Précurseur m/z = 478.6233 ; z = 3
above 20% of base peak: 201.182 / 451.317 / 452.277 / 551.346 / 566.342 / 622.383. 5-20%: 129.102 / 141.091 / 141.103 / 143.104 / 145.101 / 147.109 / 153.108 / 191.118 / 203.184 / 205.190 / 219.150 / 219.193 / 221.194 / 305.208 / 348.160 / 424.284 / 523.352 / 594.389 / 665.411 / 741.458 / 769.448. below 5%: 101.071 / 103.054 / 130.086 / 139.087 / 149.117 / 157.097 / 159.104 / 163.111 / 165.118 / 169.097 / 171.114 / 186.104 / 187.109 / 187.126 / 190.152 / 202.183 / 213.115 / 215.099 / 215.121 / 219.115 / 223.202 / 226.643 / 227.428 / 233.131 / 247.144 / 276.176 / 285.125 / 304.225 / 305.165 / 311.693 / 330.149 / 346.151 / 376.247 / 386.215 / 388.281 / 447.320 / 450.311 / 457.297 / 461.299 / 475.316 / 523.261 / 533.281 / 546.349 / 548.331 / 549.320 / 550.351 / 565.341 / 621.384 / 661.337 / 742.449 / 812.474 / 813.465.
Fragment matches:
mz,ion
451.317,y1 +K(itraq8)
566.342,y2 +D
452.277,b1 +(itraq8)-F
551.346,b2 +V
548.331,y2-H2O
549.320,y2-NH3
424.284,a1
523.352,a2
129.102,internal VG-CO
157.097,internal VG
Likeliest peptide: (itraq8)-FVGFLDK(itraq8) - 80%

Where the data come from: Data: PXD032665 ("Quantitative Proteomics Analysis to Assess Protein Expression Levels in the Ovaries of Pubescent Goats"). Sample origin: Capra hircus. Experimental condition: strain: Anhui white goat; material: ovary; itraq mix: prepubertal and pubertal ovaries. Enzyme: trypsin. These spectra were measured on Q Exactive HF.